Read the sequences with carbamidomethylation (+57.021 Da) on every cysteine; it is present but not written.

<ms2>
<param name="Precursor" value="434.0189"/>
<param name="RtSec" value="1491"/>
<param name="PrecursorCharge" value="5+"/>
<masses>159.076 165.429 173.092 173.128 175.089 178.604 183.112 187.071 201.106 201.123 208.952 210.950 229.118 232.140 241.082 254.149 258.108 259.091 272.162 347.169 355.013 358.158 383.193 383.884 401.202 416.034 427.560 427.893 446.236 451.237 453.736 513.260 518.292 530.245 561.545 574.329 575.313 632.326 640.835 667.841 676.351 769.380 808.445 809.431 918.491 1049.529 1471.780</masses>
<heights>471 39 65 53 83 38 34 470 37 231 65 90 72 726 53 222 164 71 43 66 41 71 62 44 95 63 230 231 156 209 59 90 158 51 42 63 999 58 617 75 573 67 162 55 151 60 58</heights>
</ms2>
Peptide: ATVEEVDAAMNARPHKVDGR
Match confidence: firm, 99%
Mods: none
Formula: C89H148N30O31S
Calculated monoisotopic mass: 2165.0647 Da
Mass error: -3.1 ppm
Explained intensity: 88%
Cleavages seen: 14 of 19
Measured neutral mass: 2165.058 Da
Peak identities:
y10++: 575.313
y2: 232.140
y11++: 640.835
y12++: 676.351
int(DA-CO): 159.076
int(DA): 187.071
int(TV): 201.123
y11+++ M+1: 427.893
y11+++: 427.560
b3-H2O: 254.149
y12+++: 451.237
int(DAA): 258.108
y7: 808.445
y9++: 518.292
y4: 446.236
b4: 401.202
y14+++: 513.260
y12-NH3++: 667.841
int(VE): 229.118
int(VEE): 358.158
int(EE): 259.091
y14++: 769.380
y3: 347.169
b2: 173.092
y5: 574.329
b4-H2O: 383.193
y11-NH3++: 632.326
int(EE-H2O): 241.082
int(TV-CO): 173.128
b5: 530.245
y10+++: 383.884
b3: 272.162
int(TV-H2O): 183.112

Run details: Taxonomy: Homo sapiens. Experimental condition: clinical group: rheumatoid arthritis; material: CD14+ monocytes; treatment: tocilizumab; time: 4 months; method: LC-MS/MS Q Exactive. These are HCD spectra.